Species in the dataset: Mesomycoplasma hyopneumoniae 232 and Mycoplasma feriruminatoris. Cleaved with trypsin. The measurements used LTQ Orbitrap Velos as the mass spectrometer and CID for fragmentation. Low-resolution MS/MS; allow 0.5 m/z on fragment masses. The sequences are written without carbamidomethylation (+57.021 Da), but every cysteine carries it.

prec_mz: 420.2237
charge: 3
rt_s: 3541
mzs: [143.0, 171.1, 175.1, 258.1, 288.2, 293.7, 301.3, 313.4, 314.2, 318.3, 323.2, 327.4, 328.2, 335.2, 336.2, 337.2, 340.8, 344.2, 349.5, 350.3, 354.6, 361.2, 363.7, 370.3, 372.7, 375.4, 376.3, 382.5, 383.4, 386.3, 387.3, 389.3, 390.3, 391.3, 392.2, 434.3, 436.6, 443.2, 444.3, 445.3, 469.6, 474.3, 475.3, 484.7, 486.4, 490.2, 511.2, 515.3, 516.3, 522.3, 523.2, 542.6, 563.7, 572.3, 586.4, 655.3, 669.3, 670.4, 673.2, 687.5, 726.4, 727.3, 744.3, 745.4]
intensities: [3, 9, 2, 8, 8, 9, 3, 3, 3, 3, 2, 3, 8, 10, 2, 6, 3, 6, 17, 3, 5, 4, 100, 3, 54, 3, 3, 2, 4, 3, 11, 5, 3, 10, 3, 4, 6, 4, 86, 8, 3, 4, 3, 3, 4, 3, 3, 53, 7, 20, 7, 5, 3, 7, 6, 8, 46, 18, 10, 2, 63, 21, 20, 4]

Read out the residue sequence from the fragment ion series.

The precursor has m/z 420.2237 and charge 3+, which gives a neutral mass of 1257.649 Da.

y series read C-terminus first; origin at water plus a proton (19.018):
y1 175.1: +156.1 = R
y2 288.2: +113.1 = L/I
y3 387.3: +99.1 = V
y4 444.3: +57.0 = G
y5 515.3: +71.0 = A
y6 586.4: +71.1 = A
y7 687.5: +101.1 = T
The whole peptide (MH+) lies 571.2 above the last y ion, matching an unresolved gap

b ions read from the N-terminal end; the starting point is a proton (1.007):
b? 443.2: +442.2 = an unresolved gap
b? 572.3: +129.1 = E
b? 673.2: +100.9 = T
b? 744.3: +71.1 = A

Together the steps give {442.2}ETAAGVLR, with each open stretch written as its mass. Any L could be I.

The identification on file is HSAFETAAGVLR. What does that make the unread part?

The gap of 442.2 is HSAF, calculated 442.196.
The whole peptide comes to 1257.647 Da, against 1257.649 measured.

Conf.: almost certain, 99%
What each peak is:
y1: 175.1
y2: 288.2
y6^2: 293.7
b6-18^2: 328.2
y7-18^2: 335.2
b6^2: 337.2
y7^2: 344.2
b7-18^2: 363.7
b7^2: 372.7
y3: 387.3
b4: 443.2
y4: 444.3
y4 13C: 445.3
y5: 515.3
y5 13C: 516.3
b5: 572.3
y6: 586.4
b6-18: 655.3
b6: 673.2
y7: 687.5
b7-18: 726.4
b7-18 13C: 727.3
b7: 744.3
b7 13C: 745.4